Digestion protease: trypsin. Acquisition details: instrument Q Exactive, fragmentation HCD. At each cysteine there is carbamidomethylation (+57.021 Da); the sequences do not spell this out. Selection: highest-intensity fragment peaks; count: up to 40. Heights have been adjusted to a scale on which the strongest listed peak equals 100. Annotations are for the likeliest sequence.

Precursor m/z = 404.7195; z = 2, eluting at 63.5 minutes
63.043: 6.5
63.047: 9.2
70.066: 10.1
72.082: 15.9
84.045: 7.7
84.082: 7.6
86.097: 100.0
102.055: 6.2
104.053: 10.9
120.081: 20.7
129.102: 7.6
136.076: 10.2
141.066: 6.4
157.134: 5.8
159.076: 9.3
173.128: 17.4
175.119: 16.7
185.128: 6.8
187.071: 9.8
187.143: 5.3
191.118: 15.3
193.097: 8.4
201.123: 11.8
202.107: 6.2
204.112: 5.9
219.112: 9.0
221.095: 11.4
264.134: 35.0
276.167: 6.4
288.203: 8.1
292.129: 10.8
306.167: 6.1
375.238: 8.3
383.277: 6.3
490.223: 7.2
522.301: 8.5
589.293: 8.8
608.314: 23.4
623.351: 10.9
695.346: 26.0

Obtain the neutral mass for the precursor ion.
With 1.00728 as the proton mass, (m/z − 1.00728) × 2 = 807.424 Da.

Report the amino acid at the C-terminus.
R, arginine.

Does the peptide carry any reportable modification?
No modification to report.

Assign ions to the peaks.
y1 175.119, y5 608.314, y6 695.346, b2 201.123, a2 173.128, int(GT-H2O) 141.066, int(GT) 159.076, imm(Q-NH3) 84.045, imm(L/I) 86.097, imm(F) 120.081

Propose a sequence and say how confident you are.
LSGTQFR, probability 85%